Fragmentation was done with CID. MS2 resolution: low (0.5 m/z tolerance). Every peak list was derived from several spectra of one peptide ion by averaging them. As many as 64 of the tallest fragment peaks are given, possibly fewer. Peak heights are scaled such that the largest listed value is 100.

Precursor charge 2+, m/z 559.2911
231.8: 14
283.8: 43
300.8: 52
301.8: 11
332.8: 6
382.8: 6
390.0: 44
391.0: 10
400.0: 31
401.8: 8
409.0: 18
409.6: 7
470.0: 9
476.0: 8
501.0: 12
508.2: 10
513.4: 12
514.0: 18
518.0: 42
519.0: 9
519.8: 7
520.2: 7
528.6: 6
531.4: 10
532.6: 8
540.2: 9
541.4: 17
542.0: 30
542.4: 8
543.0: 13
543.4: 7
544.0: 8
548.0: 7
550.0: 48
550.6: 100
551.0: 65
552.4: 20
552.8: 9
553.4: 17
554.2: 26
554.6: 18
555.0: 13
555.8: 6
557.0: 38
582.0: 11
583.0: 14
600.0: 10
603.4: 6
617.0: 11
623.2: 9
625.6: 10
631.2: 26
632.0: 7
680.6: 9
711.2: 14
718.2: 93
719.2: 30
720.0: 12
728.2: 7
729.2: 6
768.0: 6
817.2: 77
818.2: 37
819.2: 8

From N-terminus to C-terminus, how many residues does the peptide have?
Peptide length = 10 residues.

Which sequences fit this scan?
  WNVSLQGTGR	0.99

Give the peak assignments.
231.8 -> y2, 283.8 -> b2-NH3, 300.8 -> b2, 332.8 -> y3, 382.8 -> b3-NH3, 390.0 -> y4, 391.0 -> y4 isotope, 400.0 -> b3, 409.0 -> y8^2+, 470.0 -> b4-NH3, 501.0 -> y5-NH3, 518.0 -> y5, 519.0 -> y5 isotope, 550.0 -> precursor-H2O^2+, 582.0 -> b5-H2O, 583.0 -> b5-NH3, 600.0 -> b5, 631.2 -> y6, 711.2 -> b6-NH3, 718.2 -> y7, 719.2 -> y7 isotope, 728.2 -> b6, 817.2 -> y8, 818.2 -> y8 isotope

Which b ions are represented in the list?
b2, b3, b5 and b6.

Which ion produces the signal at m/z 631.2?
m/z 631.2 represents y6, namely the last 6 residues (LQGTGR), charge 1+.

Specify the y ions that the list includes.
y2, y3, y4, y5, y6, y7 and y8.